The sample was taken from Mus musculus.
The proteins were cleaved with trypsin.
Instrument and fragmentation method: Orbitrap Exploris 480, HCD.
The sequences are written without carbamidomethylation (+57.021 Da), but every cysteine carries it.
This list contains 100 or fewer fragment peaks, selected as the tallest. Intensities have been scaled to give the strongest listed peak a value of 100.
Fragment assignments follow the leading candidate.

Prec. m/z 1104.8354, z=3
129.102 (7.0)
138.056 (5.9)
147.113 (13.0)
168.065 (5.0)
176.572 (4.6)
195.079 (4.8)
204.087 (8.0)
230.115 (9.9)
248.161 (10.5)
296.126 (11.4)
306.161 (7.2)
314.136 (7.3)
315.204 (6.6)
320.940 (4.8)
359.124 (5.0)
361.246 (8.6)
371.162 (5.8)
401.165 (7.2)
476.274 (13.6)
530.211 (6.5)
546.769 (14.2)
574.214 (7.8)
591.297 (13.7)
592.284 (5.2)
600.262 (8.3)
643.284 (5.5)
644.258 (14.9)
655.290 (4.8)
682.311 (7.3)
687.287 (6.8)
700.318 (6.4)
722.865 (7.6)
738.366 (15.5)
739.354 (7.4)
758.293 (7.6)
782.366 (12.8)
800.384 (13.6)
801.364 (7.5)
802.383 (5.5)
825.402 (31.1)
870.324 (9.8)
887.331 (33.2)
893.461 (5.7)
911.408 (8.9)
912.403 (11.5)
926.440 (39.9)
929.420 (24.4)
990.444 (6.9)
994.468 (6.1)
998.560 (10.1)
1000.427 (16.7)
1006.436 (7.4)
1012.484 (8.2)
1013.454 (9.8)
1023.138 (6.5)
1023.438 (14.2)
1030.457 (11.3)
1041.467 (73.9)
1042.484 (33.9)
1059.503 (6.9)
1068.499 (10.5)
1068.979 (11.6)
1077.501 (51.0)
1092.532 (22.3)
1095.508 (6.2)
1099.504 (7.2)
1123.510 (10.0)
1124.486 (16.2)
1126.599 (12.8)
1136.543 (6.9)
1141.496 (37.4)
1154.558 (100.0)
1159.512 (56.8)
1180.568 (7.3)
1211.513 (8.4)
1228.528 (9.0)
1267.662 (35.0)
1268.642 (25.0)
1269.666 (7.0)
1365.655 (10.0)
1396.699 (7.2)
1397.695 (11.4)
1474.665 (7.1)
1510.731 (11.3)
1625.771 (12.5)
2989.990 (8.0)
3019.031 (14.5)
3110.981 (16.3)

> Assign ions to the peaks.
ion	m/z
y1	147.113
y2	248.161
y3	361.246
y4	476.274
y5	591.297
y6	738.366
y7	825.402
y8	926.440
y9	1041.467
y10	1154.558
y11	1267.662
y12	1396.699
y13	1510.731
y14	1625.771
y19^2	1077.501
b2	230.115
b6	600.262
b7	687.287
b8	800.384
b9	929.420
b10	1030.457
b11	1159.512
y1-18	129.102
y10-18	1136.543
y19-18^2	1068.499
y19-17^2	1068.979
b8-18	782.366
b9-18	911.408
b9-17	912.403
b10-17	1013.454
b11-18	1141.496
int. PTD-18	296.126
int. PTD	314.136
int. PTDS	401.165
y12 isotope	1397.695

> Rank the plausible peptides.
TQGPTDSLETEPSESQDNEILDTSFDDLTK
Certainty: almost certain, 99%

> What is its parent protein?
Ribonuclease P protein subunit p38 (Rpp38, Q80UU2), residues 207 to 236.

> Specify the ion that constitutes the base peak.
The ion y10 gives the peak at m/z 1154.558; it corresponds to the last 10 residues (LDTSFDDLTK), charge 1+.